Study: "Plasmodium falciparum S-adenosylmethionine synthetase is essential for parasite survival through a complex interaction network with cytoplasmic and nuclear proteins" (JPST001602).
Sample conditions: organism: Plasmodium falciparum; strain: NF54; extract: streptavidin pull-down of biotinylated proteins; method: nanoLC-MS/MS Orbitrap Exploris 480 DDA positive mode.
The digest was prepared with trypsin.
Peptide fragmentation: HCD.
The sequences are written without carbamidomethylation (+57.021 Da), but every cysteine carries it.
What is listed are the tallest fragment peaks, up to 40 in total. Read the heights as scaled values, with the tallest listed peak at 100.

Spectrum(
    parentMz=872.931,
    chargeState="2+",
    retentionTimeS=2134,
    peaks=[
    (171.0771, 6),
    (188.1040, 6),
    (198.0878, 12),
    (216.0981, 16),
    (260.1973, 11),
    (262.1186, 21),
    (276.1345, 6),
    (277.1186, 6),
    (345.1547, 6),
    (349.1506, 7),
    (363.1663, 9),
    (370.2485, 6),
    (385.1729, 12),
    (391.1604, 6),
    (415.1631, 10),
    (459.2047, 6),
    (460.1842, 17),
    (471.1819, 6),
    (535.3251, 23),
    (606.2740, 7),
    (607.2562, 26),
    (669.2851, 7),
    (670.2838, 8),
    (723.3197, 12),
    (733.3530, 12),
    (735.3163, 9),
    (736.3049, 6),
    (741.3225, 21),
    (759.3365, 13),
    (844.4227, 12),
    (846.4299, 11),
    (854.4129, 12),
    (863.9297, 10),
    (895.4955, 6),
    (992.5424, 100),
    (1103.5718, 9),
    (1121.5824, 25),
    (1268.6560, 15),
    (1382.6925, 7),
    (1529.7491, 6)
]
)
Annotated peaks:
  260.1973 y2 +IK
  535.3251 y4 +FQ
  895.4955 y8
  992.5424 y9 +P
  1121.5824 y10 +E
  1268.6560 y11 +F
  1382.6925 y12 +N
  216.0981 b2 +QS
  363.1663 b3 +F
  1103.5718 y10-H2O
  198.0878 b2-H2O
  345.1547 b3-H2O
  459.2047 b4-H2O
  460.1842 b4-NH3
  606.2740 b5-H2O
  607.2562 b5-NH3
  735.3163 b6-H2O
  188.1040 a2
  863.9297 precursor-H2O^2
  262.1186 int FN
  276.1345 int FQ
  277.1186 int FE
  349.1506 int SFN
  391.1604 int NFE
Possible sequences: {"QSFNFEPSSSVFQIK": "99%"}
PTMs: none
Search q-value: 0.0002